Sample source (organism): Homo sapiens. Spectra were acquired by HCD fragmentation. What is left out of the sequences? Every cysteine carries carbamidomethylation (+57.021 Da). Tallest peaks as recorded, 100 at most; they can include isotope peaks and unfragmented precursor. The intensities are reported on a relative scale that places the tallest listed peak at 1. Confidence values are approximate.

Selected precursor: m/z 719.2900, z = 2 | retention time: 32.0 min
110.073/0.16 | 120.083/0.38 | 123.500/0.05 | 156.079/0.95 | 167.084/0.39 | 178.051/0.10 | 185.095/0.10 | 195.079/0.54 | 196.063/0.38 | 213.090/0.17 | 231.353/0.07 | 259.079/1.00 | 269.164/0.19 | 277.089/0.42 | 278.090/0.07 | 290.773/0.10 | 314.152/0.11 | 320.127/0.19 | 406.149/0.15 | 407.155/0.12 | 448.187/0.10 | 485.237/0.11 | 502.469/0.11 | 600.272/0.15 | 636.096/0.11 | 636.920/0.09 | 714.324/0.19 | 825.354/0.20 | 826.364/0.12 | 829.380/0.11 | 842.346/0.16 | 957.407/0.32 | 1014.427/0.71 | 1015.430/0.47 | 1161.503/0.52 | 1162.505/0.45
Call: EM[+15.9949]FGDQNDDTLH
Probability correct: 0.99
Competing matches: n/a
Calculated monoisotopic mass: 1436.5514 Da; Precursor mass error: +9.7 ppm; Share of listed intensity explained: 74%; Backbone bonds with an ion: 8 of 11; Protein match: Interleukin-13 receptor subunit alpha-1 (IL13RA1, P78552); Residues: 387-398; Organism: Homo sapiens; Residues whose order the peaks leave open: E1-M2, D5-Q6, D9-T10
Ions assigned: 110.073 [H immonium]; 120.083 [F immonium]; 156.079 [y1]; 213.090 [b2-64]; 259.079 [b2-18]; 269.164 [y2]; 277.089 [b2]; 278.090 [b2 isotope]; 320.127 [internal FGD]; 406.149 [b3-18]; 448.187 [internal FGDQ]; 485.237 [y4]; 600.272 [y5]; 714.324 [y6]; 825.354 [y7-17]; 826.364 [y7-17 isotope]; 957.407 [y8]; 1014.427 [y9]; 1015.430 [y9 isotope]; 1161.503 [y10]; 1162.505 [y10 isotope]